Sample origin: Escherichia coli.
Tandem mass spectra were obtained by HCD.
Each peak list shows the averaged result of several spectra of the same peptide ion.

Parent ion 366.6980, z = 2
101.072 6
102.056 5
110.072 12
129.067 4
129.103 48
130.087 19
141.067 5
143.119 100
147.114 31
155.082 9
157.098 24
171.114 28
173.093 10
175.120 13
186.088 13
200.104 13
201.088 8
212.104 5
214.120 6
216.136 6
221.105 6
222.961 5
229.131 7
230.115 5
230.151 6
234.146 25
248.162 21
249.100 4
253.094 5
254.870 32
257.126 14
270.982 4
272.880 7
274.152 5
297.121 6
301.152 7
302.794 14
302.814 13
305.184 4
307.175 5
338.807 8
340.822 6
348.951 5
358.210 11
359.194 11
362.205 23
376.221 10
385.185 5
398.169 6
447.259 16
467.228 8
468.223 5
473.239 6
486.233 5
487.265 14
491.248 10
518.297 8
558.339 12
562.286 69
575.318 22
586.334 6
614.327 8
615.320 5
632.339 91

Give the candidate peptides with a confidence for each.
AVAEGASK
Chance of being right: 0.99

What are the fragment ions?
ion	m/z
y1 +K	147.114
y2 +S	234.146
y3 +A	305.184
y4 +G	362.205
y5 +E	491.248
y6 +A	562.286
b2 +AV	171.114
y1-H2O	129.103
y1-NH3	130.087
y2-H2O	216.136
y4-NH3²⁺	173.093
y5-H2O	473.239
a2	143.119
E immonium	102.056

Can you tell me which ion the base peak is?
What appears at m/z 143.119 is a2, namely the first 2 residues (AV), charge 1+, minus CO.

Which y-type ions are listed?
y1, y2, y3, y4, y5 and y6.

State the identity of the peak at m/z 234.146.
At m/z 234.146: y2, corresponding to the last 2 residues (SK), charge 1+.

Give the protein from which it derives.
NAD(P)H dehydrogenase (quinone) (wrbA, P0A8G6), residues 21 to 28.